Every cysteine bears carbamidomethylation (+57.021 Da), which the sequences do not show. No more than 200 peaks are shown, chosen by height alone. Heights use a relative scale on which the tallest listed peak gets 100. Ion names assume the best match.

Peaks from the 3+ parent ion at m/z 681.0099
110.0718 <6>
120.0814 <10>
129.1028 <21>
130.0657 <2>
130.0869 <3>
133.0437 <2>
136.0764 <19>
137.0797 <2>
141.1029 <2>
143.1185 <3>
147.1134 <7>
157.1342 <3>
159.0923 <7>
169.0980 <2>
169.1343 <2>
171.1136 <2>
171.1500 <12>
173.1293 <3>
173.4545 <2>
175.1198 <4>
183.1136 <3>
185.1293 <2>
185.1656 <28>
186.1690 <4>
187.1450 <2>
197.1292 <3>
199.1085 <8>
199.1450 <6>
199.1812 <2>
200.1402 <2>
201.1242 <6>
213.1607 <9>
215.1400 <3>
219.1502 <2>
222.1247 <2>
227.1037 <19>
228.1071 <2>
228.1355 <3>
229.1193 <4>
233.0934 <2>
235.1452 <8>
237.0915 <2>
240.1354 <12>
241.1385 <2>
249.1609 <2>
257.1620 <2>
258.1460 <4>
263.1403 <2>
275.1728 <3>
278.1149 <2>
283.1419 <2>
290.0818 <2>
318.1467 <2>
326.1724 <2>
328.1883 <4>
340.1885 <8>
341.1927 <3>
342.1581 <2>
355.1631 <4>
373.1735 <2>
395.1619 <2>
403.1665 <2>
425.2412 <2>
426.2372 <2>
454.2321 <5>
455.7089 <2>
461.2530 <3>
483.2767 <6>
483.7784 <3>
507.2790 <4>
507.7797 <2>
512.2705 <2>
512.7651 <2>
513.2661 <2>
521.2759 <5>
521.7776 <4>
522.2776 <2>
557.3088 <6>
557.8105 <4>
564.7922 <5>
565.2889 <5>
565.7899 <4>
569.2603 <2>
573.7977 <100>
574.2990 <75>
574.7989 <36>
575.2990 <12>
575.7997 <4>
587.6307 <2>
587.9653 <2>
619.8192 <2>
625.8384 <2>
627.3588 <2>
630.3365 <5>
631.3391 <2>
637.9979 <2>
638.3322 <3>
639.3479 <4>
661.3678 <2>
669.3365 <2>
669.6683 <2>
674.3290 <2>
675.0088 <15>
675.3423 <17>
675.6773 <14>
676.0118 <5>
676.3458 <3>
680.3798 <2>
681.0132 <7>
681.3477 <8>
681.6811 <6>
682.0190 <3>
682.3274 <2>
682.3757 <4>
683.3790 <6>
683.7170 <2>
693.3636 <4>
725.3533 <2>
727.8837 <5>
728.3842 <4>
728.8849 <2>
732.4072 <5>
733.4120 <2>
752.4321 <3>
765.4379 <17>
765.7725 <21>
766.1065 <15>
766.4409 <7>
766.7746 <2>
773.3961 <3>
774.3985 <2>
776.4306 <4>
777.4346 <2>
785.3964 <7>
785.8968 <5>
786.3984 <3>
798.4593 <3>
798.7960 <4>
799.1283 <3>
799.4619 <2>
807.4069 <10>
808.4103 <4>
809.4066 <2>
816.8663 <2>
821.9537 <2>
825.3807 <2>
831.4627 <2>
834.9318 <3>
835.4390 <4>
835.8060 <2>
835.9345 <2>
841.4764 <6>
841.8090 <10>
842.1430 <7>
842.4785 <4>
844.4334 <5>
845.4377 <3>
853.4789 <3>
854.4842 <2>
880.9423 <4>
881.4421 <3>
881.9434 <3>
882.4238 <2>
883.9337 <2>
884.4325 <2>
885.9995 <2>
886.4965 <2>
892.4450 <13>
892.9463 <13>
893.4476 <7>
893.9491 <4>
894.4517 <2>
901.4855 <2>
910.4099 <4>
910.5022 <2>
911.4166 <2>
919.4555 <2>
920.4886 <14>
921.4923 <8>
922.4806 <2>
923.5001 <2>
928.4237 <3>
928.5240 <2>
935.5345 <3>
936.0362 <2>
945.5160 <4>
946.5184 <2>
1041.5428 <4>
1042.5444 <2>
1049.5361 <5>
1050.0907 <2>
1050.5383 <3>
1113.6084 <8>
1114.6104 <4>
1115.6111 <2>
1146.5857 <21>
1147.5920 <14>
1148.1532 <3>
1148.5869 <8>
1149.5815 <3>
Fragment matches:
ion	m/z
y1	147.1134
y2	275.1728
y3	461.2530
y5	661.3678
y6	732.4072
y8	945.5160
y10	1113.6084
y10++	557.3088
y11++	625.8384
y13++	727.8837
y14++	785.3964
y15++	834.9318
y16++	892.4450
y17+++	637.9979
b2	258.1460
b3	373.1735
b8	928.4237
b16++	883.9337
y1-H2O	129.1028
y1-NH3	130.0869
y2-H2O	257.1620
b2-H2O	240.1354
b3-H2O	355.1631
b4-H2O	454.2321
b5-H2O	569.2603
b8-H2O	910.4099
b8-H2O++	455.7089
precursor-H2O+++	675.0088
precursor+++	681.0132
internal PAN	283.1419
internal GFH	342.1581
H immonium	110.0718
F immonium	120.0814
W immonium	159.0923
b2-H2O isotope	241.1385
y10++ isotope	557.8105
y17+++ isotope	638.3322
precursor-H2O+++ isotope	675.3423
precursor-H2O+++ 2nd isotope	675.6773
precursor-H2O+++ 3rd isotope	676.0118
precursor+++ isotope	681.3477
precursor+++ 2nd isotope	681.6811
precursor+++ 3rd isotope	682.0190
y13++ isotope	728.3842
y13++ 2nd isotope	728.8849
y6 isotope	733.4120
y14++ isotope	785.8968
y14++ 2nd isotope	786.3984
y15++ isotope	835.4390
y15++ 2nd isotope	835.9345
b16++ isotope	884.4325
y16++ isotope	892.9463
y16++ 2nd isotope	893.4476
y16++ 3rd isotope	893.9491
b8-H2O isotope	911.4166
y8 isotope	946.5184
y10 isotope	1114.6104
y10 2nd isotope	1115.6111
Proposed peptides: {"EKDVDGFHPANVASLWQK": "very strong, 99%"}
Modified residues: none | Molecular formula: C92H137N25O28 | Monoisotopic mass: 2040.0065 Da | Mass error: +0.7 ppm | Backbone bonds with an ion: 13 of 17 | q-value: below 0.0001 | Order not fixed by the main ion series: G6-F7, P9-A10, N11-V12, S14-L15

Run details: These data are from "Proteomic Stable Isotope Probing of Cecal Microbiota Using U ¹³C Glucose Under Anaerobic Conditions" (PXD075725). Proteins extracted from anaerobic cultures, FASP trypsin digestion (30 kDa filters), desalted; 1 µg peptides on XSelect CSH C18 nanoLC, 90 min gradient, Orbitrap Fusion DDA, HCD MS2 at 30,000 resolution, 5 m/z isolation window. Experimental condition: organism: mouse cecal microbiota; treatment: 100% U-13C glucose labelling; medium: deoxygenated M9 medium with 0.3 g/L sodium thioglycolate; setting: anaerobic incubation. The protease used was trypsin. Instrument = Orbitrap Fusion Lumos; fragmentation = HCD.